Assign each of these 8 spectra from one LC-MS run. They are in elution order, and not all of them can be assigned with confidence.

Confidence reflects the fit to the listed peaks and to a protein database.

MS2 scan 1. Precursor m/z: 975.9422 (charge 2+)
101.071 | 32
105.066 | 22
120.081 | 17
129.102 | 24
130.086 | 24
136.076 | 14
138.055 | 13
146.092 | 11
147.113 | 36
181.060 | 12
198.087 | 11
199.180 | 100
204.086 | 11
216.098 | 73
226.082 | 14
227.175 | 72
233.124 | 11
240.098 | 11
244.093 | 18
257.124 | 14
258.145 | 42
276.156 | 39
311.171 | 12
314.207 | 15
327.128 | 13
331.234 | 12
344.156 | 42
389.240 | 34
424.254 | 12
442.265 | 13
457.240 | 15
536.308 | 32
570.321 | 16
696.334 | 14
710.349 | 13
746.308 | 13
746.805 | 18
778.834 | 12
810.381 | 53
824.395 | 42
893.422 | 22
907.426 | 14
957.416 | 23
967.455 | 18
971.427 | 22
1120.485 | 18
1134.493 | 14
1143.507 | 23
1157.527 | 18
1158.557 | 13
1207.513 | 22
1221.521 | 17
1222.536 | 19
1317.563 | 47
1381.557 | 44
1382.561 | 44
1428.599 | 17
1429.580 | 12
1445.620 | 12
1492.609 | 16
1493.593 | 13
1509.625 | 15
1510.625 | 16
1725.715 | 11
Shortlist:
- LLSQQC(pam)SYM(ox)GGC(cam)FLEK | fairly high, 90%
Bonds covered: 13 of 15 | Stretches of unproven order: none
Peaks accounted for:
101.071 | 32 immonium Q
105.066 | 22 ?
120.081 | 17 immonium F
129.102 | 24 y1-H2O
130.086 | 24 y1-NH3
136.076 | 14 immonium Y
138.055 | 13 ?
146.092 | 11 ?
147.113 | 36 y1
181.060 | 12 ?
198.087 | 11 SQ-H2O internal
199.180 | 100 a2
204.086 | 11 ?
216.098 | 73 SQ internal
226.082 | 14 ?
227.175 | 72 b2
233.124 | 11 ?
240.098 | 11 ?
244.093 | 18 ?
257.124 | 14 QQ internal
258.145 | 42 y2-H2O
276.156 | 39 y2
311.171 | 12 ?
314.207 | 15 b3
327.128 | 13 ?
331.234 | 12 ?
344.156 | 42 SQQ internal
389.240 | 34 y3
424.254 | 12 b4-H2O
442.265 | 13 b4
457.240 | 15 LSQQ internal
536.308 | 32 y4
570.321 | 16 b5
696.334 | 14 y5
710.349 | 13 ?
746.308 | 13 y12-H2O++
746.805 | 18 y12-NH3++
778.834 | 12 ?
810.381 | 53 y7
824.395 | 42 ?
893.422 | 22 y8-CH4SO
907.426 | 14 ?
957.416 | 23 y8
967.455 | 18 ?
971.427 | 22 ?
1120.485 | 18 y9
1134.493 | 14 ?
1143.507 | 23 y10-CH4SO
1157.527 | 18 ?
1158.557 | 13 ?
1207.513 | 22 y10
1221.521 | 17 ?
1222.536 | 19 ?
1317.563 | 47 y11-CH4SO
1381.557 | 44 y11
1382.561 | 44 y11 13C
1428.599 | 17 ?
1429.580 | 12 ?
1445.620 | 12 y12-CH4SO
1492.609 | 16 ?
1493.593 | 13 ?
1509.625 | 15 y12
1510.625 | 16 y12 13C
1725.715 | 11 ?

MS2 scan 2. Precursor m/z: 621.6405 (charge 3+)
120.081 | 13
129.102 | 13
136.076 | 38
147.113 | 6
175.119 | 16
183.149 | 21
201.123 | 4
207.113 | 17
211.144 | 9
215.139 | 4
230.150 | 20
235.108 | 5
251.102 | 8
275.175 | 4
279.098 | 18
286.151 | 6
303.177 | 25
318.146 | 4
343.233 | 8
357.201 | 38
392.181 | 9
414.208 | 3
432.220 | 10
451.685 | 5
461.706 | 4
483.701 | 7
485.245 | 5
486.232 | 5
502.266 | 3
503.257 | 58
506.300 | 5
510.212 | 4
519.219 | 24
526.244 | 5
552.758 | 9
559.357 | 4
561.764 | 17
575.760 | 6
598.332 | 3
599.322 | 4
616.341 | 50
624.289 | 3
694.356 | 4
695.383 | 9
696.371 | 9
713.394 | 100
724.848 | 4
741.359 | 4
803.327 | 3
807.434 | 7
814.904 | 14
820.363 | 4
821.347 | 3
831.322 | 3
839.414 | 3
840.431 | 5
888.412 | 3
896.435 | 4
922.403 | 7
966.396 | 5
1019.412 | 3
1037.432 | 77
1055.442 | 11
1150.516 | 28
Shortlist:
- AYTGREFD(-h2o)DLPLAEQR | low, 50%
- AYT(-h2o)GREFDDLPLAEQR | very low, 20%
- AYTGRE(-h2o)FDDLPLAEQR | very low, 15%
Peaks accounted for (best match):
120.081 | 13 immonium F
129.102 | 13 ?
136.076 | 38 immonium Y
147.113 | 6 ?
175.119 | 16 y1
183.149 | 21 LP-CO internal
201.123 | 4 ?
207.113 | 17 a2
211.144 | 9 LP internal
215.139 | 4 ?
230.150 | 20 ?
235.108 | 5 b2
251.102 | 8 ?
275.175 | 4 ?
279.098 | 18 ?
286.151 | 6 y2-NH3
303.177 | 25 y2
318.146 | 4 b3-H2O
343.233 | 8 ?
357.201 | 38 y6++
392.181 | 9 ?
414.208 | 3 y3-H2O
432.220 | 10 y3
451.685 | 5 ?
461.706 | 4 b8++
483.701 | 7 ?
485.245 | 5 y4-H2O
486.232 | 5 y4-NH3
502.266 | 3 ?
503.257 | 58 y4
506.300 | 5 ?
510.212 | 4 b9-H2O++
519.219 | 24 b9++
526.244 | 5 ?
552.758 | 9 ?
559.357 | 4 ?
561.764 | 17 ?
575.760 | 6 b10++
598.332 | 3 y5-H2O
599.322 | 4 ?
616.341 | 50 y5
624.289 | 3 b11++
694.356 | 4 ?
695.383 | 9 y6-H2O
696.371 | 9 y6-NH3
713.394 | 100 y6
724.848 | 4 ?
741.359 | 4 ?
803.327 | 3 ?
807.434 | 7 ?
814.904 | 14 y14++
820.363 | 4 ?
821.347 | 3 ?
831.322 | 3 ?
839.414 | 3 ?
840.431 | 5 ?
888.412 | 3 ?
896.435 | 4 y15++
922.403 | 7 b8
966.396 | 5 ?
1019.412 | 3 b9-H2O
1037.432 | 77 b9
1055.442 | 11 ?
1150.516 | 28 b10

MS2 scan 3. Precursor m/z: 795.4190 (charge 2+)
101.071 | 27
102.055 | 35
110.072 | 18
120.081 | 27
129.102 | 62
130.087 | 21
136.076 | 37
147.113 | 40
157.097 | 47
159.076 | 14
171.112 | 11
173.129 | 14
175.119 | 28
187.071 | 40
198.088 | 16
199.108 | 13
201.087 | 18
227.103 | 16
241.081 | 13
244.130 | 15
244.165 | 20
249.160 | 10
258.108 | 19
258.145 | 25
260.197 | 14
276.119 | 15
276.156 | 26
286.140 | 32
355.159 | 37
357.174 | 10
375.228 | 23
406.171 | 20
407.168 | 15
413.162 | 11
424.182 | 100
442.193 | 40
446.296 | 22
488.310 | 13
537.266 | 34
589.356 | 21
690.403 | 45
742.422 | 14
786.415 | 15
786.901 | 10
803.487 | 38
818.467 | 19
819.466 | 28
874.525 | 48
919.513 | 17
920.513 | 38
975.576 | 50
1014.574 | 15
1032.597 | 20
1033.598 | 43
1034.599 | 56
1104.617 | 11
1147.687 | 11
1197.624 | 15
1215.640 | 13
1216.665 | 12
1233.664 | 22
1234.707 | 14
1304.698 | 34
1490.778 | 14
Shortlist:
- VGEAT(fo)ETALTTLVEK | fairly high, 90%
Bonds covered: 14 of 14 | Stretches of unproven order: none
Peaks accounted for:
101.071 | 27 ?
102.055 | 35 immonium E
110.072 | 18 ?
120.081 | 27 ?
129.102 | 62 a2
130.087 | 21 y1-NH3
136.076 | 37 ?
147.113 | 40 y1
157.097 | 47 b2
159.076 | 14 ?
171.112 | 11 ?
173.129 | 14 ?
175.119 | 28 ?
187.071 | 40 ?
198.088 | 16 ?
199.108 | 13 ?
201.087 | 18 ?
227.103 | 16 ?
241.081 | 13 ?
244.130 | 15 ?
244.165 | 20 ?
249.160 | 10 ?
258.108 | 19 GEA internal
258.145 | 25 a3
260.197 | 14 ?
276.119 | 15 ?
276.156 | 26 y2
286.140 | 32 b3
355.159 | 37 ?
357.174 | 10 b4
375.228 | 23 y3
406.171 | 20 ?
407.168 | 15 ?
413.162 | 11 ?
424.182 | 100 ?
442.193 | 40 ?
446.296 | 22 ?
488.310 | 13 y4
537.266 | 34 ?
589.356 | 21 y5
690.403 | 45 y6
742.422 | 14 ?
786.415 | 15 parent-H2O++
786.901 | 10 parent-NH3++
803.487 | 38 y7
818.467 | 19 ?
819.466 | 28 ?
874.525 | 48 y8
919.513 | 17 ?
920.513 | 38 ?
975.576 | 50 y9
1014.574 | 15 ?
1032.597 | 20 ?
1033.598 | 43 ?
1034.599 | 56 ?
1104.617 | 11 y10
1147.687 | 11 ?
1197.624 | 15 ?
1215.640 | 13 y11-H2O
1216.665 | 12 ?
1233.664 | 22 y11
1234.707 | 14 ?
1304.698 | 34 y12
1490.778 | 14 y14

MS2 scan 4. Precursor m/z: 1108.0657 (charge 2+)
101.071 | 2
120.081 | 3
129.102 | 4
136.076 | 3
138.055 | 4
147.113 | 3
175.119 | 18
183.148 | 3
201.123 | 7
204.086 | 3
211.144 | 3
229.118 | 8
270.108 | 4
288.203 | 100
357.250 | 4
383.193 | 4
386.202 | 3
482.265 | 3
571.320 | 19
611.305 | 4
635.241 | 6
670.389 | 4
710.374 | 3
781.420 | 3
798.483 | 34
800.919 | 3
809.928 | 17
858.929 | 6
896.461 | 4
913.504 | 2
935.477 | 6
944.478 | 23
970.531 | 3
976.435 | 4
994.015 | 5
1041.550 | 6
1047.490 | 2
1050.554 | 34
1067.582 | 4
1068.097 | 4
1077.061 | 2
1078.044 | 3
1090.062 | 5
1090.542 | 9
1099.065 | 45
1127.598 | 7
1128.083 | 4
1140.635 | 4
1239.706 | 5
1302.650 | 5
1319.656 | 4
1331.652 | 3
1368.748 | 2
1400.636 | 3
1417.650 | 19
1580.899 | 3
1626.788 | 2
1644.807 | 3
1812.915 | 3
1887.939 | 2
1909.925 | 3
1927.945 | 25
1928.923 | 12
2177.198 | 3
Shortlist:
- DIVPGDIVEVAVGDKVPADIR with a calcium ion in place of two protons (+37.947 Da); the site is not settled | low, 45%
- DIVPGDIVEVAVGDKVPADLR + a calcium ion in place of two protons (+37.947 Da) (site open) | low, 45%
Peaks accounted for (best match):
101.071 | 2 ?
120.081 | 3 ?
129.102 | 4 ?
136.076 | 3 ?
138.055 | 4 ?
147.113 | 3 ?
175.119 | 18 y1
183.148 | 3 ?
201.123 | 7 a2
204.086 | 3 ?
211.144 | 3 ?
229.118 | 8 b2
270.108 | 4 ?
288.203 | 100 y2
357.250 | 4 ?
383.193 | 4 VPAD internal
386.202 | 3 y3-NH3
482.265 | 3 b5
571.320 | 19 y5
611.305 | 4 ?
635.241 | 6 b6
670.389 | 4 y6
710.374 | 3 ?
781.420 | 3 ?
798.483 | 34 y7
800.919 | 3 ?
809.928 | 17 ?
858.929 | 6 y16-NH3++
896.461 | 4 ?
913.504 | 2 y8
935.477 | 6 y18-H2O++
944.478 | 23 y18++
970.531 | 3 y9
976.435 | 4 b9
994.015 | 5 y19++
1041.550 | 6 y20-H2O++
1047.490 | 2 ?
1050.554 | 34 y20++
1067.582 | 4 ?
1068.097 | 4 ?
1077.061 | 2 ?
1078.044 | 3 ?
1090.062 | 5 ?
1090.542 | 9 ?
1099.065 | 45 parent-H2O++
1127.598 | 7 ?
1128.083 | 4 ?
1140.635 | 4 y11
1239.706 | 5 y12
1302.650 | 5 ?
1319.656 | 4 ?
1331.652 | 3 ?
1368.748 | 2 y13
1400.636 | 3 ?
1417.650 | 19 b14
1580.899 | 3 y15
1626.788 | 2 ?
1644.807 | 3 b16
1812.915 | 3 b18
1887.939 | 2 y18
1909.925 | 3 b19-H2O
1927.945 | 25 b19
1928.923 | 12 ?
2177.198 | 3 ?

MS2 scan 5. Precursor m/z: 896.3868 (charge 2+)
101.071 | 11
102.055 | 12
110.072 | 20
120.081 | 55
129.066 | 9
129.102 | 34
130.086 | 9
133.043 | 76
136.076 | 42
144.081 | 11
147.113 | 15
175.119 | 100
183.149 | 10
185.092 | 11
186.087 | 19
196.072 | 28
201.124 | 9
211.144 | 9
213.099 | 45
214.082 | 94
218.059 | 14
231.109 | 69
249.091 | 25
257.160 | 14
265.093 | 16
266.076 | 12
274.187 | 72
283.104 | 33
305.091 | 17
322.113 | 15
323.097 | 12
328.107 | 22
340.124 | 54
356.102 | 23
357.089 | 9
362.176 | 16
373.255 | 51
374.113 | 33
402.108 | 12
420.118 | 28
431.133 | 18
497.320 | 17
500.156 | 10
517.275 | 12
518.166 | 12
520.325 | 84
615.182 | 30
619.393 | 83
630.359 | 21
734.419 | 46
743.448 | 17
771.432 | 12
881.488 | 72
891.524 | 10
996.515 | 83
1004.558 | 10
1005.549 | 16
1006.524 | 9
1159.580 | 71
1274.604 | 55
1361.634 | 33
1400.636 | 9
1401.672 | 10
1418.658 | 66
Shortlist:
- (fo)-NAC(cam)GSDYDFDVFVVR | medium, 80%
Peaks accounted for:
101.071 | 11 ?
102.055 | 12 ?
110.072 | 20 ?
120.081 | 55 immonium F
129.066 | 9 ?
129.102 | 34 ?
130.086 | 9 ?
133.043 | 76 immonium C(cam)
136.076 | 42 immonium Y
144.081 | 11 ?
147.113 | 15 ?
175.119 | 100 y1
183.149 | 10 ?
185.092 | 11 ?
186.087 | 19 a2
196.072 | 28 b2-H2O
201.124 | 9 ?
211.144 | 9 ?
213.099 | 45 ?
214.082 | 94 b2
218.059 | 14 C(cam)G internal
231.109 | 69 ?
249.091 | 25 ?
257.160 | 14 y2-NH3
265.093 | 16 ?
266.076 | 12 ?
274.187 | 72 y2
283.104 | 33 ?
305.091 | 17 C(cam)GS internal
322.113 | 15 ?
323.097 | 12 ?
328.107 | 22 ?
340.124 | 54 ?
356.102 | 23 b3-H2O
357.089 | 9 b3-NH3
362.176 | 16 ?
373.255 | 51 y3
374.113 | 33 b3
402.108 | 12 ?
420.118 | 28 C(cam)GSD internal
431.133 | 18 b4
497.320 | 17 ?
500.156 | 10 b5-H2O
517.275 | 12 ?
518.166 | 12 b5
520.325 | 84 y4
615.182 | 30 b6-H2O
619.393 | 83 y5
630.359 | 21 ?
734.419 | 46 y6
743.448 | 17 ?
771.432 | 12 ?
881.488 | 72 y7
891.524 | 10 ?
996.515 | 83 y8
1004.558 | 10 ?
1005.549 | 16 ?
1006.524 | 9 ?
1159.580 | 71 y9
1274.604 | 55 y10
1361.634 | 33 y11
1400.636 | 9 y12-H2O
1401.672 | 10 ?
1418.658 | 66 y12

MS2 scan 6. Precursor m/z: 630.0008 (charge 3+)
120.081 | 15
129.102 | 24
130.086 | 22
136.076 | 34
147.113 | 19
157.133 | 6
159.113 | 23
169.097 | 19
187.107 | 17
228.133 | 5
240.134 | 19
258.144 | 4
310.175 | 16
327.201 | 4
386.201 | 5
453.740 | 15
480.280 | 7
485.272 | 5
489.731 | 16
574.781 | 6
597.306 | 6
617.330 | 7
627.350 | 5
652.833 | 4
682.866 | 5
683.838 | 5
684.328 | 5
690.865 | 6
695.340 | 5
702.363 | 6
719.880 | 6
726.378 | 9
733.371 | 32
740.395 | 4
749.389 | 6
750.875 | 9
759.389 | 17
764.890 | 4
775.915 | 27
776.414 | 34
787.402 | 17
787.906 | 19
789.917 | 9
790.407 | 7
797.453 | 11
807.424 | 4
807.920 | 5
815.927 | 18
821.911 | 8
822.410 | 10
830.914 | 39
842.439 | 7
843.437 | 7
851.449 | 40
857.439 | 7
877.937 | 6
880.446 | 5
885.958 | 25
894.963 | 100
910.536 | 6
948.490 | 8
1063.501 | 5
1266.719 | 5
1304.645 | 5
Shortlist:
- VSALNVLQDLGLFGLYK with a calcium ion in place of two protons (+37.947 Da); the site is not settled | fairly high, 90%
Peaks accounted for:
120.081 | 15 immonium F
129.102 | 24 y1-H2O
130.086 | 22 y1-NH3
136.076 | 34 immonium Y
147.113 | 19 y1
157.133 | 6 ?
159.113 | 23 a2
169.097 | 19 b2-H2O
187.107 | 17 b2
228.133 | 5 LN internal
240.134 | 19 b3-H2O
258.144 | 4 b3
310.175 | 16 y2
327.201 | 4 LNV internal
386.201 | 5 SALN internal
453.740 | 15 ?
480.280 | 7 y4
485.272 | 5 b5
489.731 | 16 ?
574.781 | 6 ?
597.306 | 6 ?
617.330 | 7 ?
627.350 | 5 y5
652.833 | 4 y11++
682.866 | 5 ?
683.838 | 5 ?
684.328 | 5 ?
690.865 | 6 ?
695.340 | 5 ?
702.363 | 6 y12++
719.880 | 6 ?
726.378 | 9 ?
733.371 | 32 ?
740.395 | 4 ?
749.389 | 6 ?
750.875 | 9 y13-NH3++
759.389 | 17 y13++
764.890 | 4 ?
775.915 | 27 ?
776.414 | 34 ?
787.402 | 17 ?
787.906 | 19 ?
789.917 | 9 ?
790.407 | 7 ?
797.453 | 11 y7
807.424 | 4 y14-NH3++
807.920 | 5 y14-NH3++ 13C
815.927 | 18 y14++
821.911 | 8 ?
822.410 | 10 ?
830.914 | 39 ?
842.439 | 7 y15-H2O++
843.437 | 7 ?
851.449 | 40 y15++
857.439 | 7 ?
877.937 | 6 ?
880.446 | 5 ?
885.958 | 25 y16-H2O++
894.963 | 100 y16++
910.536 | 6 y8
948.490 | 8 ?
1063.501 | 5 y9
1266.719 | 5 ?
1304.645 | 5 y11

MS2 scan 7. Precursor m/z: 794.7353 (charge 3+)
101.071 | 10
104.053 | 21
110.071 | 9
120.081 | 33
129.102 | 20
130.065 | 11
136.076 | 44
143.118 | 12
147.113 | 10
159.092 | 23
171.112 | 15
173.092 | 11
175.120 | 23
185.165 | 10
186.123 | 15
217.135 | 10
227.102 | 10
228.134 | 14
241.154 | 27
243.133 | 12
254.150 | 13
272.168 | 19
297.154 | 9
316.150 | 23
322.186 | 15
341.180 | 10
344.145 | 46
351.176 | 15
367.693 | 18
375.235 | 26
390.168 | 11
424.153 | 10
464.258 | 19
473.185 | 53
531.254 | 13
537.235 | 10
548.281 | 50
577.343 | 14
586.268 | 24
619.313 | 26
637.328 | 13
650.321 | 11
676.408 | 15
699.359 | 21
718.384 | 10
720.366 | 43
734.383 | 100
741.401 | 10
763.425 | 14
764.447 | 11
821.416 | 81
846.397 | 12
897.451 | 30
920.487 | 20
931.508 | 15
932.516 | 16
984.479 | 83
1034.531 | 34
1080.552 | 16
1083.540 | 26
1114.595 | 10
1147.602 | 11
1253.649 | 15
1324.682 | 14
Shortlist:
- (fo)-SDIEILM(ox)EFLLNVTTAPEFR | fairly high, 85%
Bonds covered: 14 of 19 | Stretches of unproven order: S1-I3, E8-L10, P17-E18
Peaks accounted for:
101.071 | 10 ?
104.053 | 21 immonium M
110.071 | 9 ?
120.081 | 33 immonium F
129.102 | 20 ?
130.065 | 11 ?
136.076 | 44 ?
143.118 | 12 ?
147.113 | 10 ?
159.092 | 23 ?
171.112 | 15 ?
173.092 | 11 ?
175.120 | 23 y1
185.165 | 10 ?
186.123 | 15 ?
217.135 | 10 ?
227.102 | 10 ?
228.134 | 14 ?
241.154 | 27 ?
243.133 | 12 ?
254.150 | 13 ?
272.168 | 19 ?
297.154 | 9 ?
316.150 | 23 a3
322.186 | 15 y2
341.180 | 10 ?
344.145 | 46 b3
351.176 | 15 ?
367.693 | 18 ?
375.235 | 26 ?
390.168 | 11 LM(ox)E internal
424.153 | 10 M(ox)EF internal
464.258 | 19 ?
473.185 | 53 b4
531.254 | 13 y4-NH3
537.235 | 10 LM(ox)EF internal
548.281 | 50 y4
577.343 | 14 ?
586.268 | 24 b5
619.313 | 26 y5
637.328 | 13 ?
650.321 | 11 ?
676.408 | 15 ?
699.359 | 21 b6
718.384 | 10 ?
720.366 | 43 y6
734.383 | 100 ?
741.401 | 10 ?
763.425 | 14 ?
764.447 | 11 ?
821.416 | 81 y7
846.397 | 12 b7
897.451 | 30 ?
920.487 | 20 y8
931.508 | 15 ?
932.516 | 16 ?
984.479 | 83 ?
1034.531 | 34 y9
1080.552 | 16 ?
1083.540 | 26 ?
1114.595 | 10 ?
1147.602 | 11 y10
1253.649 | 15 ?
1324.682 | 14 ?

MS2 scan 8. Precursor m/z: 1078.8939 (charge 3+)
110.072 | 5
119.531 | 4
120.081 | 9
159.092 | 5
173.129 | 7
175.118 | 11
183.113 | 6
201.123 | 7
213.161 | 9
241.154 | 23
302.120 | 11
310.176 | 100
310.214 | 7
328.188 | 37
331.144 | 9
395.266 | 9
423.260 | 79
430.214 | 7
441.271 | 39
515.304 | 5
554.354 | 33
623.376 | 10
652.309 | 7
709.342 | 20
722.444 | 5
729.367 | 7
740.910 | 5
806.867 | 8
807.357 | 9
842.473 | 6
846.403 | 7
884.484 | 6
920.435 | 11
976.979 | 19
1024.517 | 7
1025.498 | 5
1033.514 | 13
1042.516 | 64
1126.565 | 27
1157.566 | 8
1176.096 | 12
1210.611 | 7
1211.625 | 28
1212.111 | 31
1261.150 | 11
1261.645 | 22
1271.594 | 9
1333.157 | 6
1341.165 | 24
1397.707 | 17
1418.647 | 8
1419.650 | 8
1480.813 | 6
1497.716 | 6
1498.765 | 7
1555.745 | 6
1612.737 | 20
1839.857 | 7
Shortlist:
- (fo)-VISLIC(cam)VAVWLINIGHFNDPVHGGSWFR | fairly high, 90%
Bonds covered: 21 of 27 | Stretches of unproven order: V1-I2, N13-I14, P20-V21, G24-F27
Peaks accounted for:
110.072 | 5 immonium H
119.531 | 4 ?
120.081 | 9 immonium F
159.092 | 5 immonium W
173.129 | 7 IS-CO internal
175.118 | 11 y1
183.113 | 6 IS-H2O internal
201.123 | 7 IS internal
213.161 | 9 a2
241.154 | 23 b2
302.120 | 11 ?
310.176 | 100 b3-H2O
310.214 | 7 ?
328.188 | 37 b3
331.144 | 9 C(cam)VA internal
395.266 | 9 ?
423.260 | 79 b4-H2O
430.214 | 7 C(cam)VAV internal
441.271 | 39 b4
515.304 | 5 ?
554.354 | 33 b5
623.376 | 10 ?
652.309 | 7 y5
709.342 | 20 y6
722.444 | 5 ?
729.367 | 7 ?
740.910 | 5 ?
806.867 | 8 y14++
807.357 | 9 ?
842.473 | 6 ?
846.403 | 7 y7
884.484 | 6 b8
920.435 | 11 y16++
976.979 | 19 y17++
1024.517 | 7 y9-H2O
1025.498 | 5 y9-NH3
1033.514 | 13 y18++
1042.516 | 64 y9
1126.565 | 27 y19++
1157.566 | 8 y10
1176.096 | 12 y20++
1210.611 | 7 ?
1211.625 | 28 y21++
1212.111 | 31 ?
1261.150 | 11 y22++
1261.645 | 22 y22++ 13C
1271.594 | 9 y11
1333.157 | 6 ?
1341.165 | 24 y23++
1397.707 | 17 y24++
1418.647 | 8 y12
1419.650 | 8 y12 13C
1480.813 | 6 ?
1497.716 | 6 ?
1498.765 | 7 ?
1555.745 | 6 y13
1612.737 | 20 y14
1839.857 | 7 y16

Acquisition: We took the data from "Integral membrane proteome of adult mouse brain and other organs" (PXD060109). Organism(s): Mus musculus. Experimental condition: genotype: wild type; material: skeletal muscle; extract: integral membrane fraction (carbonate-extracted); time: adult. Peptides were generated by digestion with trypsin.